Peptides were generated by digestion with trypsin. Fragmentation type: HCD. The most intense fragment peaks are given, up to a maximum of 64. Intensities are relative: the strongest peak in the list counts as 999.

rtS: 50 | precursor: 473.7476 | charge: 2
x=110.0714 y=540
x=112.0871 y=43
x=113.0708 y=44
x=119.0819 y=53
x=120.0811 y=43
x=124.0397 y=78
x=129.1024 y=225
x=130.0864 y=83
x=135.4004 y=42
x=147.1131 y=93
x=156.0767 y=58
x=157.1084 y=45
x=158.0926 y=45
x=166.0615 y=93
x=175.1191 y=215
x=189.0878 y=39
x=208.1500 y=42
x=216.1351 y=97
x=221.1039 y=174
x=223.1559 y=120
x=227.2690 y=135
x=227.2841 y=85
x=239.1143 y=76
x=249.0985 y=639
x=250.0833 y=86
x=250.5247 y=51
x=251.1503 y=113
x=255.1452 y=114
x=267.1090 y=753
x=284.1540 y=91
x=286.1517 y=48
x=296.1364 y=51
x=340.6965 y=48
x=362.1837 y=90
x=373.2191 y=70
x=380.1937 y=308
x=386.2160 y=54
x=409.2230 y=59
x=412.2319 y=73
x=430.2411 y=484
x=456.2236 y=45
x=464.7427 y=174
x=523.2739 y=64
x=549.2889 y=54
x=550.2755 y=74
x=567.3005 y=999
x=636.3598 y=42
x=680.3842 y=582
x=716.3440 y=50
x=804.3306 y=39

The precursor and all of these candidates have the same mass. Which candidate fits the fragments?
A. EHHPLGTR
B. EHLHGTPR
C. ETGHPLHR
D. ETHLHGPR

The answer is EHLHGTPR, option B. Totals of matched b and y ions: 5 for A, 10 for B, 2 for C and 2 for D.

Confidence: firm
Peak annotations:
immonium H	110.0714
immonium R-NH3	112.0871
y1-H2O+	157.1084
y1-NH3+	158.0926
y1+	175.1191
internal HL-CO	223.1559
a2+	239.1143
b2-H2O+	249.0985
internal HL	251.1503
y2-NH3+	255.1452
b2+	267.1090
y5++	284.1540
internal HGT	296.1364
y6++	340.6965
b3-H2O+	362.1837
y3+	373.2191
b3+	380.1937
y7++	409.2230
y4-H2O+	412.2319
y4+	430.2411
p-H2O++	464.7427
y5-H2O+	549.2889
y5-NH3+	550.2755
y5+	567.3005
y6+	680.3842